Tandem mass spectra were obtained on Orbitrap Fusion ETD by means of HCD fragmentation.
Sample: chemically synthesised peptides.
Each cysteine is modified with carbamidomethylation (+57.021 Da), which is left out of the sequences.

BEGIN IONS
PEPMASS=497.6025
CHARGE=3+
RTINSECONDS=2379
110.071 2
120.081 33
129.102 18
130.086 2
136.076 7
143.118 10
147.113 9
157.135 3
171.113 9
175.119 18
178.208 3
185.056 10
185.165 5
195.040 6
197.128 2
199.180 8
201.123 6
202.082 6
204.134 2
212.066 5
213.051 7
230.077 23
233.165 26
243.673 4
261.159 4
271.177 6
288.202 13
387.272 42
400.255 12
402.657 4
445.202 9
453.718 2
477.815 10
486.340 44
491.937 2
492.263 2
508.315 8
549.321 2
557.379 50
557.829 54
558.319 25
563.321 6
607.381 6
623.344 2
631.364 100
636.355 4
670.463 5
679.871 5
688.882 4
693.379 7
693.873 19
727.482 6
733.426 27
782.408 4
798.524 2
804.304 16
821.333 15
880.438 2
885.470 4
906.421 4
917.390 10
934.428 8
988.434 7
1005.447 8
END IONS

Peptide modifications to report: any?
No modification to report.

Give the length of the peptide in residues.
Length: 13 residues.

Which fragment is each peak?
Imm-F at 120.081, int GL-CO at 143.118, int GL at 171.113, y1 at 175.119, a2 at 202.082, b2-H2O at 212.066, b2-NH3 at 213.051, b2 at 230.077, y4++ at 243.673, y2-NH3 at 271.177, y2 at 288.202, y3 at 387.272, b7-NH3++ at 402.657, int CRAG at 445.202, y9++ at 477.815, y4 at 486.340, y10-NH3++ at 549.321, y5 at 557.379, y10++ at 557.829, y11++ at 631.364, y6 at 670.463, y12-NH3++ at 679.871, y7 at 727.482, y8 at 798.524, b7-NH3 at 804.304, b7 at 821.333, a8 at 906.421, b8-NH3 at 917.390, b8 at 934.428, b9-NH3 at 988.434, b9 at 1005.447

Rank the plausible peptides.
{"DNFCRAGLAVVLR": "high, 99%"}

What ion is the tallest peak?
m/z 631.364 is y11++: the last 11 residues (FCRAGLAVVLR), charge 2+.

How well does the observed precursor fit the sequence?
A theoretical m/z of 497.6014 puts the error at +2.2 ppm.